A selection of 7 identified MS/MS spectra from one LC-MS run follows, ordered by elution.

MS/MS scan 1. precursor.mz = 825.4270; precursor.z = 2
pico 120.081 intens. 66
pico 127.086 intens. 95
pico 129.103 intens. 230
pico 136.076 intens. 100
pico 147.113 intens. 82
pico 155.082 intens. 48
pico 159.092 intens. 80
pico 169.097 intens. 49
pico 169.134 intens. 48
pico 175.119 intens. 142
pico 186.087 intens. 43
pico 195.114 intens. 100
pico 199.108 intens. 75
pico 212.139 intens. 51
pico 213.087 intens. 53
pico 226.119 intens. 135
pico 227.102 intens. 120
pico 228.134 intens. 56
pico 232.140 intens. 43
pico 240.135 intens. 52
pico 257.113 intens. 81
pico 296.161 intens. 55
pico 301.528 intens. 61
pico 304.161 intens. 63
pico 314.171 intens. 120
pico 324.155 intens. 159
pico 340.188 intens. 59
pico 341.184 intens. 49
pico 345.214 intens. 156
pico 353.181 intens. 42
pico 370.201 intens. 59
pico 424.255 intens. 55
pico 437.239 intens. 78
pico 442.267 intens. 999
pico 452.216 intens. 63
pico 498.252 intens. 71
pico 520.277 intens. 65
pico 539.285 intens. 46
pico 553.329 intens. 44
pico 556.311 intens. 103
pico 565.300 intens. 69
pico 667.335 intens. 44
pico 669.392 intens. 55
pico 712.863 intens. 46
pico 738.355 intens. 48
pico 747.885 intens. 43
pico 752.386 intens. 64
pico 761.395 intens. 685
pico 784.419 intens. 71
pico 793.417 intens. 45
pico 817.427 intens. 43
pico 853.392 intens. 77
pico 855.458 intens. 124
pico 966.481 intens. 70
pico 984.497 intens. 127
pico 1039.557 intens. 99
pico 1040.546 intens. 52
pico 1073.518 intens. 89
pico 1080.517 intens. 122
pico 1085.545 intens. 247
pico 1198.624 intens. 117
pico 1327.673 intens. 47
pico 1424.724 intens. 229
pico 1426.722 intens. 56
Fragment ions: 147.113 y1 +K | 345.214 y3 +PT | 442.267 y4 +P | 556.311 y5 +N | 669.392 y6 +L | 784.419 y7 +D | 855.458 y8 +A | 984.497 y9 +E | 1085.545 y10 +T | 1198.624 y11 +L | 1327.673 y12 +E | 1424.724 y13 +P | 712.863 y13++ | 761.395 y14++ +P | 226.119 b3 +AGP | 452.216 b5 +PE | 565.300 b6 +L | 129.103 y1-H2O | 424.255 y4-H2O | 539.285 y5-NH3 | 966.481 y9-H2O | 752.386 y14-H2O++ | 127.086 internal GP-CO | 155.082 internal GP | 195.114 internal PP | 199.108 internal PT | 227.102 internal PE | 228.134 internal LN | 296.161 internal PPT | 324.155 internal PPE | 340.188 internal PEL | 437.239 internal PPEL
Putative peptide: AGPPELTEADLNPPTK
Certainty: 0.99
Chemical formula: C72H116N18O26; Mass error: +5.2 ppm; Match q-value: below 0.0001

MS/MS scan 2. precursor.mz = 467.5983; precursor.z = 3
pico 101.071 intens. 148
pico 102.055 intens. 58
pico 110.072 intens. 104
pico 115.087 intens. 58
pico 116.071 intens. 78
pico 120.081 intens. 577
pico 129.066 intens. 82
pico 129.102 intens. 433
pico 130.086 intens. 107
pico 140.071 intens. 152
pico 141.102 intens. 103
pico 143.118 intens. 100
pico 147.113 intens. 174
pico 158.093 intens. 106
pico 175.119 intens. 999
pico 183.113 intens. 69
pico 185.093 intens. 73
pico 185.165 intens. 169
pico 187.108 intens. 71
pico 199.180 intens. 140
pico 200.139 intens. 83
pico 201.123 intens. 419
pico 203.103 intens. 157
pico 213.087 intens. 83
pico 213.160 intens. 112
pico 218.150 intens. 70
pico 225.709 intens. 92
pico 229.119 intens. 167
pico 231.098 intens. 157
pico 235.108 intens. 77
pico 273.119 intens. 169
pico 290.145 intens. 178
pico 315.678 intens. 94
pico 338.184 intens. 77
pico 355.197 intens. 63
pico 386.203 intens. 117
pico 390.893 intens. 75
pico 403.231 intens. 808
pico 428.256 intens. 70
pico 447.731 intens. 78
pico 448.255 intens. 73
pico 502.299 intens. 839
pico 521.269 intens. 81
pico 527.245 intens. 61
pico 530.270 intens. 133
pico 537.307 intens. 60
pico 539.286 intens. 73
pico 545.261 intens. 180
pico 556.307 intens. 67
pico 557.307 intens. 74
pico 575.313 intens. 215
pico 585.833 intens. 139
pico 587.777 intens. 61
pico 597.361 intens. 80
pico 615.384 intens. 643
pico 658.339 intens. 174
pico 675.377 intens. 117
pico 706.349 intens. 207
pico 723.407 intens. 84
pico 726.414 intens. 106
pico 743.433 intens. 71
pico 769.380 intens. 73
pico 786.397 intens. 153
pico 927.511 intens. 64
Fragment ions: 175.119 y1 +R | 290.145 y2 +D | 403.231 y3 +L | 502.299 y4 +V | 615.384 y5 +L | 743.433 y6 +Q | 231.098 b2 +TE | 545.261 b5 +KAD | 658.339 b6 +L | 786.397 b7 +Q | 158.093 y1-NH3 | 273.119 y2-NH3 | 386.203 y3-NH3 | 726.414 y6-NH3 | 213.087 b2-H2O | 527.245 b5-H2O | 769.380 b7-NH3 | 203.103 a2 | 185.165 internal LV-CO | 200.139 internal KA | 201.123 internal DL-CO | 213.160 internal LV | 229.119 internal DL | 101.071 imm. Q | 102.055 imm. E
Putative peptide: TEKADLQLVLDR
Certainty: 0.99
Chemical formula: C60H105N17O21; Mass error: +4.3 ppm; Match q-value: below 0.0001

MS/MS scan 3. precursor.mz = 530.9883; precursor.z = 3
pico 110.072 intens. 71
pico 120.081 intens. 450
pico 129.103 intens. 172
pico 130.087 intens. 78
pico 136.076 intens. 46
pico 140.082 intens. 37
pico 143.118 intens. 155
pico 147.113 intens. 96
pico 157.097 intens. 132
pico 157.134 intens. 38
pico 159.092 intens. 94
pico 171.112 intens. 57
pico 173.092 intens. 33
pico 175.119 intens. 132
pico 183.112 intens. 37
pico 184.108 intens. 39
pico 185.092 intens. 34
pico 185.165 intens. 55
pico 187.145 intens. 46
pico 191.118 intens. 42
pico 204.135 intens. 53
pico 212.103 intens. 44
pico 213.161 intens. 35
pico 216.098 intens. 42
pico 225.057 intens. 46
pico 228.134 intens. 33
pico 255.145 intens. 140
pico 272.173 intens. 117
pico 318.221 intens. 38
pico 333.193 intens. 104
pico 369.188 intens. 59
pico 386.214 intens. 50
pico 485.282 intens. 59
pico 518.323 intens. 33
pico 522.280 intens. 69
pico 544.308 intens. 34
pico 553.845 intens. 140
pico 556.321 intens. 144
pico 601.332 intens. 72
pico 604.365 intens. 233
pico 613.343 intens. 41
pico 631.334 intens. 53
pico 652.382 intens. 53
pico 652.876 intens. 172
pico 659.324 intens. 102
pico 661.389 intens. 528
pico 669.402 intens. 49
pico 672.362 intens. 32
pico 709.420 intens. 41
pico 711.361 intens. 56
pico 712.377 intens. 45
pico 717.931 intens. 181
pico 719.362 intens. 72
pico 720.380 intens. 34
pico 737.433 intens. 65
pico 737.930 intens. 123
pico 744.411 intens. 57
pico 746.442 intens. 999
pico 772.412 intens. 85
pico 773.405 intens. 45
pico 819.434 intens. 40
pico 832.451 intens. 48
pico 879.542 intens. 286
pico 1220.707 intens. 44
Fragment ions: 175.119 y1 +R | 272.173 y2 +P | 386.214 y3 +N | 485.282 y4 +V | 556.321 y5 +A | 669.402 y6 +L | 879.542 y8 +PL | 604.365 y11++ +TAR | 661.389 y12++ +N | 717.931 y13++ +L | 746.442 y14++ +G | 157.097 b2 +VG | 518.323 b10++ | 553.845 b11++ +A | 255.145 y2-NH3 | 369.188 y3-NH3 | 652.382 y6-NH3 | 652.876 y12-NH3++ | 709.420 y13-NH3++ | 737.433 y14-H2O++ | 737.930 y14-NH3++ | 129.103 a2 | 143.118 internal GL-CO | 171.112 internal GL | 173.092 internal TA | 184.108 internal NP-CO | 212.103 internal NP | 216.098 internal NT | 228.134 internal LN
Putative peptide: VGLNTARPLLAVNPR
Certainty: 0.99
Chemical formula: C70H123N23O19; Mass error: +4.1 ppm; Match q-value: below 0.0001; Protein: Shikimate kinase (aroK, A0ABY6IKU5)

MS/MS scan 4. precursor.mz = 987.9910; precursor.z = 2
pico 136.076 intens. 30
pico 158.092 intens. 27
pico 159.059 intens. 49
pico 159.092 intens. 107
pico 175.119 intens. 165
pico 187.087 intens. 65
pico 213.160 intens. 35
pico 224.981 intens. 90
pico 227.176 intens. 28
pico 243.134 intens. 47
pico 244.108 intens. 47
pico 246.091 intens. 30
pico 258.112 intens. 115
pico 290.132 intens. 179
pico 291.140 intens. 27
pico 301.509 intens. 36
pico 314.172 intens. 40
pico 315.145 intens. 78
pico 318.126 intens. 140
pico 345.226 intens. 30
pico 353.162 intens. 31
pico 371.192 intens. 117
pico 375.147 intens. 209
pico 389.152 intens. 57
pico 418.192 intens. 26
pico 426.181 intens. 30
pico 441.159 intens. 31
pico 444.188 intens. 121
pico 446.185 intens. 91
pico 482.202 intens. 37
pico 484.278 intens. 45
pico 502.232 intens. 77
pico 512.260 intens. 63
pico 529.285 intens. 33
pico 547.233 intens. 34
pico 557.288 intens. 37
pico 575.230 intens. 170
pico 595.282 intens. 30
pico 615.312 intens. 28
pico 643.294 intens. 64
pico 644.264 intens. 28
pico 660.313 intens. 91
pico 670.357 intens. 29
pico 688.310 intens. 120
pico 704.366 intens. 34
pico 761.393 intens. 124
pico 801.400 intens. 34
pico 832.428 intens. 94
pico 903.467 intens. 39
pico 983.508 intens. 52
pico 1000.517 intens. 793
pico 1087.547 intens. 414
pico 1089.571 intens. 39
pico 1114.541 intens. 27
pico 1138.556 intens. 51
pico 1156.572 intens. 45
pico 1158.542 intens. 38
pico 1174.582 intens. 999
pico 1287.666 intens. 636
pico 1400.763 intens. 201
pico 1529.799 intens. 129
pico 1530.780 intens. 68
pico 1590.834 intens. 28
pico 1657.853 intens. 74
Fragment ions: 175.119 y1 +R | 345.226 y3 +AV | 704.366 y7 | 761.393 y8 +G | 832.428 y9 +A | 903.467 y10 +A | 1000.517 y11 +P | 1087.547 y12 +S | 1174.582 y13 +S | 1287.666 y14 +I | 1400.763 y15 +I | 1529.799 y16 +E | 1657.853 y18 +GA | 318.126 b2 +MW | 375.147 b3 +G | 446.185 b4 +A | 575.230 b5 +E | 688.310 b6 +I | 801.400 b7 +I | 158.092 y1-NH3 | 983.508 y11-NH3 | 1156.572 y13-H2O | 290.132 a2 | 418.192 a4 | 547.233 a5 | 660.313 a6 | 227.176 internal II | 243.134 internal EI | 244.108 internal WG | 314.172 internal AEI | 315.145 internal WGA | 371.192 internal GAEI | 444.188 internal WGAE | 159.092 imm. W
Putative peptide: MWGAEIISSPAAGGSNTAVR
Certainty: 0.99
Chemical formula: C84H135N25O28S; Mass error: +2.3 ppm; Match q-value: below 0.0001

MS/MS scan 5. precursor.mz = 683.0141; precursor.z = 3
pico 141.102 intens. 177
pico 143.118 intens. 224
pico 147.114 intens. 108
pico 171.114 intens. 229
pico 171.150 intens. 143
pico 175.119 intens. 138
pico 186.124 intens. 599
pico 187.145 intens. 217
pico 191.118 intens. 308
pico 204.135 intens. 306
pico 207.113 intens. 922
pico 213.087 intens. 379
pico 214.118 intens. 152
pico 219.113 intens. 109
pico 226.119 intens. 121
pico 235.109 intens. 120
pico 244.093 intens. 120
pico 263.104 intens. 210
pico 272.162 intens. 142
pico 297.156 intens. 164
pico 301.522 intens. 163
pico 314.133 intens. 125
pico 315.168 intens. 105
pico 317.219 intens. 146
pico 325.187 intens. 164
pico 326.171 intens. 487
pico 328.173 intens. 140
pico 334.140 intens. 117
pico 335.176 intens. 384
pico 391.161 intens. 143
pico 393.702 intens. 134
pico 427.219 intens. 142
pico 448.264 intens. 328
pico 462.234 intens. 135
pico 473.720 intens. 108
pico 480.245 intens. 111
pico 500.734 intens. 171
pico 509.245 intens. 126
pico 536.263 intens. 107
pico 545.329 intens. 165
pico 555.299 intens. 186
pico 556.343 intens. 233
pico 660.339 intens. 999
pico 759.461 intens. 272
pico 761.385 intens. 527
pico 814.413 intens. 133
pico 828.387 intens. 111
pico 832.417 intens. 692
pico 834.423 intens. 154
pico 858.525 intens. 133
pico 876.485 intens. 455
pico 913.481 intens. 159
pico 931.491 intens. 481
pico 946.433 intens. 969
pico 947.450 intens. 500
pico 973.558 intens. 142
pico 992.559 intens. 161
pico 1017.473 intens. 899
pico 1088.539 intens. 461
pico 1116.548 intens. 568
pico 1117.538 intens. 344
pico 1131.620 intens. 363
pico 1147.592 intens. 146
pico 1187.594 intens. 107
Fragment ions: 147.114 y1 +K | 204.135 y2 +G | 335.176 y3 +M | 448.264 y4 +L | 660.339 y6 +PD | 761.385 y7 +T | 832.417 y8 +A | 931.491 y9 +V | 328.173 b3 +GNR | 555.299 b5 +LN | 946.433 b8 +EFD | 473.720 b8++ | 1017.473 b9 +A | 509.245 b9++ | 1116.548 b10 +V | 186.124 y2-H2O | 814.413 y8-H2O | 913.481 y9-H2O | 500.734 b9-NH3++ | 143.118 internal AV-CO | 171.114 internal AV | 213.087 internal PD | 235.109 internal FD-CO | 244.093 internal NE | 263.104 internal FD | 272.162 internal VAT | 314.133 internal TPD | 326.171 internal PDL | 334.140 internal FDA | 391.161 internal NEF | 427.219 internal TPDL
Putative peptide: GNRLNEFDAVVATPDLMGK
Certainty: 0.99
Chemical formula: C88H143N25O29S; Mass error: +0.0 ppm; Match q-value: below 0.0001; Protein: Large ribosomal subunit protein uL1 (rplA, A0ABY6I9X2)

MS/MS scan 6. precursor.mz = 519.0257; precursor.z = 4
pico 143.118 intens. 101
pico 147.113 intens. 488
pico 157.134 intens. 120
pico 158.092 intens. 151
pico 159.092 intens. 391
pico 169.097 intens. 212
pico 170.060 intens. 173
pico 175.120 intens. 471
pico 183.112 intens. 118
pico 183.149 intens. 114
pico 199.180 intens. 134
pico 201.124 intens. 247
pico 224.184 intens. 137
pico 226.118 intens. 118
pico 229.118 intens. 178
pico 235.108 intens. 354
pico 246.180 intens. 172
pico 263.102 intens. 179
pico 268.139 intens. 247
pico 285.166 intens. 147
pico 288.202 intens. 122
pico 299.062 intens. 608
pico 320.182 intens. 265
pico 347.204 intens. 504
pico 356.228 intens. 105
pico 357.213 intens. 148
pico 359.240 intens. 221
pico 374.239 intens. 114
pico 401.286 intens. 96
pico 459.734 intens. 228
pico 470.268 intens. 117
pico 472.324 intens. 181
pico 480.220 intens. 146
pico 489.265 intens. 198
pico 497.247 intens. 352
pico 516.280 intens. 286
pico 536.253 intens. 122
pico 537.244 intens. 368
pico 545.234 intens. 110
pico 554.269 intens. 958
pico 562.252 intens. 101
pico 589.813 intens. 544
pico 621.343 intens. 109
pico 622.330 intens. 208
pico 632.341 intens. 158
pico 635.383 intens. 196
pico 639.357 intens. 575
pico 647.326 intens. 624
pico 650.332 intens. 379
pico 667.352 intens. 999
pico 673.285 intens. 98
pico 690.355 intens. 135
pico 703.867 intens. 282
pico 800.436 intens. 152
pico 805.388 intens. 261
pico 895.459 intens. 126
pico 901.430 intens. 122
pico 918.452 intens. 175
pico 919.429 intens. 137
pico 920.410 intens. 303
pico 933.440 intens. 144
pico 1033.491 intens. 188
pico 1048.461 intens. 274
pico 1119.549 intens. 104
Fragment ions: 147.113 y1 +K | 246.180 y2 +V | 374.239 y3 +Q | 489.265 y4 +D | 918.452 y8 | 459.734 y8++ | 516.280 y9++ +L | 589.813 y10++ +F | 647.326 y11++ +D | 703.867 y12++ +L | 285.166 b2 +QR | 497.247 b4 +PD | 554.269 b5 +G | 667.352 b6 +L | 895.459 b8 +LD | 356.228 y3-H2O | 357.213 y3-NH3 | 901.430 y8-NH3 | 268.139 b2-NH3 | 480.220 b4-NH3 | 536.253 b5-H2O | 537.244 b5-NH3 | 650.332 b6-NH3 | 639.357 a6 | 201.124 internal LD-CO | 229.118 internal LD | 235.108 internal DF-CO | 263.102 internal DF
Putative peptide: QRPDGLLDFLGRTDDQVK
Certainty: 0.99
Chemical formula: C89H145N27O30; Mass error: +4.2 ppm; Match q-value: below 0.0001; Protein: Amino acid adenylation domain-containing protein (OGH68_30815, A0ABY6IFC3)

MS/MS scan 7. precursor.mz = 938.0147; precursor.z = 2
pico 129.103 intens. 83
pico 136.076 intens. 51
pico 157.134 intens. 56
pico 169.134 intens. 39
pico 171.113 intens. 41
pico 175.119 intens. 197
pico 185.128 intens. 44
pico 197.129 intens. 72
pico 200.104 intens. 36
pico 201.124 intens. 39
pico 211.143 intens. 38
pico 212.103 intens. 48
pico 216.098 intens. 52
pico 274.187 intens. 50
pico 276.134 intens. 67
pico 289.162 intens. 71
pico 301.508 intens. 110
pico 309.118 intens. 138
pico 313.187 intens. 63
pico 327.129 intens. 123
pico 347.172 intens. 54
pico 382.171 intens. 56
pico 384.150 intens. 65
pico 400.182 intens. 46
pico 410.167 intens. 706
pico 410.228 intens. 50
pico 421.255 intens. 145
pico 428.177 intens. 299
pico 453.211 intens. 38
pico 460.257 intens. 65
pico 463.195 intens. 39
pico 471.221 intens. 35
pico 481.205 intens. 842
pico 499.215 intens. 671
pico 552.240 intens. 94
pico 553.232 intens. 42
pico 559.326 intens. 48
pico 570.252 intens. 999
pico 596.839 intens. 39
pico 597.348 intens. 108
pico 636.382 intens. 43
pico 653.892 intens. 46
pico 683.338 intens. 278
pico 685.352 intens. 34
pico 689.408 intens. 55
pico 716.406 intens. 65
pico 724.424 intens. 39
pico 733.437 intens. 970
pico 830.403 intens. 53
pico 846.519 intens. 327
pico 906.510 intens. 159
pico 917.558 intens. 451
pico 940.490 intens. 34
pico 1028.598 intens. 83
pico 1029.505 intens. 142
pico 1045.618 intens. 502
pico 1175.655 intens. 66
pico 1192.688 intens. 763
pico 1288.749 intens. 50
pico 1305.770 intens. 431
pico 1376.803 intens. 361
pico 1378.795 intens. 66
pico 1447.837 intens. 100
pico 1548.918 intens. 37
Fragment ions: 175.119 y1 +R | 274.187 y2 +V | 421.255 y3 +F | 636.382 y5 +SK | 733.437 y6 +P | 846.519 y7 +L | 917.558 y8 +A | 1045.618 y9 +Q | 1192.688 y10 +F | 596.839 y10++ | 1305.770 y11 +L | 1376.803 y12 +A | 1447.837 y13 +A | 724.424 y13++ | 327.129 b3 +[Gln->pyro-Glu]-QSQ | 428.177 b4 +T | 499.215 b5 +A | 570.252 b6 +A | 683.338 b7 +L | 830.403 b8 +F | 1029.505 b10 +QA | 716.406 y6-NH3 | 1028.598 y9-NH3 | 1175.655 y10-NH3 | 1288.749 y11-NH3 | 309.118 b3-H2O | 410.167 b4-H2O | 481.205 b5-H2O | 552.240 b6-H2O | 553.232 b6-NH3 | 400.182 a4 | 471.221 a5 | 157.134 internal AL-CO | 185.128 internal AL | 200.104 internal QA | 211.143 internal LP | 216.098 internal SQ | 276.134 internal FQ | 313.187 internal QAL | 347.172 internal FQA | 460.257 internal ALFQ | 559.326 internal PSKFV
Putative peptide: [Gln->pyro-Glu]-QSQTAALFQALPSKFVR
Certainty: 0.99
Chemical formula: C86H135N23O24; Mass error: +5.2 ppm; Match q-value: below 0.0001; Protein: Large ribosomal subunit protein uL10 (rplJ, A0ABY6I9W9)

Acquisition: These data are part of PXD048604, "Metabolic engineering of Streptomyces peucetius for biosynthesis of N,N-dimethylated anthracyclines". The origin of the sample is Streptomyces peucetius subsp. caesius. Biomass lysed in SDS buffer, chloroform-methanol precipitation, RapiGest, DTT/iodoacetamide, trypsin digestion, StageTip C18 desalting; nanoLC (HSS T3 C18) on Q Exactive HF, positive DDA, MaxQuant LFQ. Enzymatic digestion was performed using trypsin. Instrument used: Q Exactive HF. Fragmentation used: HCD.